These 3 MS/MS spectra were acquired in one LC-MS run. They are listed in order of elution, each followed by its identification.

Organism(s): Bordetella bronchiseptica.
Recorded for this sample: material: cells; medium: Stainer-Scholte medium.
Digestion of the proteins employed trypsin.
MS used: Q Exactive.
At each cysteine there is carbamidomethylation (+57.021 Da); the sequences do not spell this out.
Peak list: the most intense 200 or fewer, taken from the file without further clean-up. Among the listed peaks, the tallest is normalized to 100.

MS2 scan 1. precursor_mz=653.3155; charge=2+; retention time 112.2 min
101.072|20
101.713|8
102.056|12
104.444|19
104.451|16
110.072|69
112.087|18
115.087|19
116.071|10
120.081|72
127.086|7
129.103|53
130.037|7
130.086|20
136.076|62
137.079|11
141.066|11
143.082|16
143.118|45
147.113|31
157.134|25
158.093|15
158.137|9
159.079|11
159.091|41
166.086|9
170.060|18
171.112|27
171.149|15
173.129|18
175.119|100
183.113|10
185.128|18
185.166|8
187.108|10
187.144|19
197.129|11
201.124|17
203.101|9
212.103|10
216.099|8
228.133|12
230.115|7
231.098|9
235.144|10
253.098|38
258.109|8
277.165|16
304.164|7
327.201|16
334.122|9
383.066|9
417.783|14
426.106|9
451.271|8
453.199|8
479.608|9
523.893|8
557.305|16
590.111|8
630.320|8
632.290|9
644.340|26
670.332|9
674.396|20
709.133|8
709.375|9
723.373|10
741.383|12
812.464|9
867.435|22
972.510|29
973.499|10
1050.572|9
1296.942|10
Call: WM[Oxidation]SQISPVADR - 0.90
PTMs: oxidation on M2
Ions assigned:
101.07  imm(Q)
112.09  imm(R-NH3)
158.09  y1-NH3
159.09  imm(W)
175.12  y1
334.12  b2
557.31  y5
644.34  y6
972.51  y9

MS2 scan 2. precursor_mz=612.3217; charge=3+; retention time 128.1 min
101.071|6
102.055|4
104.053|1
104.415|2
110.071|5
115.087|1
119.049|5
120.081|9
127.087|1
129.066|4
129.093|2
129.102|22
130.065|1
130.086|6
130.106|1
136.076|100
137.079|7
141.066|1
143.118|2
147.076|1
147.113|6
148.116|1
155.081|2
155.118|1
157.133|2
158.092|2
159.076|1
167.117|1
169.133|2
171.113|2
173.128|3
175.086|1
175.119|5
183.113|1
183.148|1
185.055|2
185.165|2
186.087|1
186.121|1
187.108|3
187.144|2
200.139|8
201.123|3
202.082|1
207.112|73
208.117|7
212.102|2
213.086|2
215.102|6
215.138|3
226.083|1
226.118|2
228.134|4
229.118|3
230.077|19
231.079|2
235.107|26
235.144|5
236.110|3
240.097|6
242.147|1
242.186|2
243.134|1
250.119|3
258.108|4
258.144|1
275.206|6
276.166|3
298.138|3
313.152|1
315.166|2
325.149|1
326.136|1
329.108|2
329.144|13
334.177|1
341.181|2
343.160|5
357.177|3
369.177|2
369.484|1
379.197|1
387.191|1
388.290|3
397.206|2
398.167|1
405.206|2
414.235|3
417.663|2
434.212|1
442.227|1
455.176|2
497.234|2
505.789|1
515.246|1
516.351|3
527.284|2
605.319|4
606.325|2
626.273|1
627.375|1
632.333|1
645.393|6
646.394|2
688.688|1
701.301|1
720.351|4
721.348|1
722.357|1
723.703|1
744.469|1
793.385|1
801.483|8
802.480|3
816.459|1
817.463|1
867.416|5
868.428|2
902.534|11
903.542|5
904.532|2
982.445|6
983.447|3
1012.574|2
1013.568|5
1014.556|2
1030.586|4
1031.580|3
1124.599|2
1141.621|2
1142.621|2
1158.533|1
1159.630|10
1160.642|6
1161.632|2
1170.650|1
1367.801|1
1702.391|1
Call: AYVDNIEQTGVEQLKK - 0.99
PTMs: none
Ions assigned:
101.07  imm(Q)
102.06  imm(E)
129.10  y1-H2O
130.09  y1-NH3
130.11  y1-H2O 13C
136.08  imm(Y)
137.08  imm(Y) 13C
141.07  int(TG-H2O)
147.11  y1
148.12  y1 13C
159.08  int(TG)
187.11  int(VD-CO)
200.14  int(NI-CO)
201.12  int(VE-CO)
202.08  int(DN-CO)
207.11  a2
208.12  a2 13C
215.10  int(VD)
215.14  int(IE-CO)
228.13  int(NI)
229.12  int(VE)
230.08  int(DN)
231.08  int(DN) 13C
235.11  b2
236.11  b2 13C
240.10  int(EQ-H2O)
242.19  int(LK)
243.13  int(IE)
258.11  int(EQ)
258.14  int(TGV)
275.21  y2
329.14  int(VDN)
334.18  b3
343.16  int(DNI)
357.18  int(NIE)
388.29  y3
442.23  int(VDNI)
516.35  y4
627.38  y5-H2O
645.39  y5
646.39  y5 13C
744.47  y6
801.48  y7
802.48  y7 13C
902.53  y8
903.54  y8 13C
1012.57  y9-H2O
1013.57  y9-NH3
1030.59  y9
1031.58  y9 13C
1141.62  y10-H2O
1142.62  y10-H2O 13C
1159.63  y10
1160.64  y10 13C

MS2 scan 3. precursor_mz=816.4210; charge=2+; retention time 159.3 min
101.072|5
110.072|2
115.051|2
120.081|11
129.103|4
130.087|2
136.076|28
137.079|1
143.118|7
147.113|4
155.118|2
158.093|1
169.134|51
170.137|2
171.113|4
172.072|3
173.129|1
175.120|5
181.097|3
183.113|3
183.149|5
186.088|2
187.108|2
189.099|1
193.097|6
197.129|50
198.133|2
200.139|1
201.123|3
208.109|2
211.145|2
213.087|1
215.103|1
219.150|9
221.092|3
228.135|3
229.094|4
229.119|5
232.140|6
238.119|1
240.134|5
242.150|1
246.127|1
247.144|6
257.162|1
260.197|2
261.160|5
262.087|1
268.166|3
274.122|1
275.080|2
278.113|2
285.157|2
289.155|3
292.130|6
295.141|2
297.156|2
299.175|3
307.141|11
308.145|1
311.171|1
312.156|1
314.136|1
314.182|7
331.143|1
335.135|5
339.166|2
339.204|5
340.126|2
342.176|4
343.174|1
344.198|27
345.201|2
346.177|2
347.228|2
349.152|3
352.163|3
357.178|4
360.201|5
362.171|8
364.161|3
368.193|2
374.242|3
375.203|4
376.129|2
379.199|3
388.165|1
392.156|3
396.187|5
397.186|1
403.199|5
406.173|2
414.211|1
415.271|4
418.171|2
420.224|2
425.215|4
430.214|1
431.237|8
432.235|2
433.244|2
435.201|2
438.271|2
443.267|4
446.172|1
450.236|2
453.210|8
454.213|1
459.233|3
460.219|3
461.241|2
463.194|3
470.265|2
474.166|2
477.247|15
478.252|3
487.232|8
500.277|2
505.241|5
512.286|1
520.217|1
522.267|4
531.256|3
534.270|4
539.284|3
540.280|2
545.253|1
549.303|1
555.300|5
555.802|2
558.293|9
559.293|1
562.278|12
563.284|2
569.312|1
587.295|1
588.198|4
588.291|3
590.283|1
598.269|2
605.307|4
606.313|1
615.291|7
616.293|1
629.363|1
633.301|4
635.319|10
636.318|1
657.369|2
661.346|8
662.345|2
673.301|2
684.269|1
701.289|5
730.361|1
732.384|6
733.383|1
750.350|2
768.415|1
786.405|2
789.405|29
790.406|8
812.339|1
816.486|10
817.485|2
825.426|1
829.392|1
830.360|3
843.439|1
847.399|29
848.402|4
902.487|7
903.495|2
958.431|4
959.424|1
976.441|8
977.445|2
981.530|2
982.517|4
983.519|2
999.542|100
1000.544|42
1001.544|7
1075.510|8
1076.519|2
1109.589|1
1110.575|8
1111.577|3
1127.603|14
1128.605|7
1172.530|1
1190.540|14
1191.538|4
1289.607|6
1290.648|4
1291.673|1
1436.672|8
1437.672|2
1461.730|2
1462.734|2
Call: GLGGGYQPIGAVMAQGR - 0.99
PTMs: none
Ions assigned:
101.07  imm(Q)
136.08  imm(Y)
137.08  imm(Y) 13C
143.12  a2
158.09  y1-NH3
171.11  b2
172.07  int(GGG)
175.12  y1
200.14  a3
228.14  b3
232.14  y2
242.15  int(IGA)
257.16  a4
268.17  int(PIG)
278.11  int(GGY)
285.16  b4
314.18  a5
331.14  int(MAQ)
335.14  int(GGGY)
339.20  int(QPI)
342.18  b5
343.17  y3-NH3
349.15  int(GYQ)
360.20  y3
388.17  int(MAQG)
406.17  int(GGYQ)
414.21  y4-NH3
430.21  int(VMAQ)
431.24  y4
438.27  int(PIGAV)
477.25  a6
478.25  a6 13C
487.23  b6-H2O
500.28  y10 2+
505.24  b6
545.25  y5-NH3
562.28  y5
563.28  y5 13C
569.31  int(PIGAVM)
605.31  a7
606.31  a7 13C
615.29  b7-H2O
616.29  b7-H2O 13C
633.30  b7
661.35  y6
662.35  y6 13C
732.38  y7
733.38  y7 13C
789.41  y8
790.41  y8 13C
825.43  b9-H2O
843.44  b9
902.49  y9
903.50  y9 13C
982.52  y10-NH3
983.52  y10-NH3 13C
999.54  y10
1000.54  y10 13C
1001.54  y10 13C2
1110.58  y11-NH3
1111.58  y11-NH3 13C
1127.60  y11
1128.61  y11 13C
1461.73  y15
1462.73  y15 13C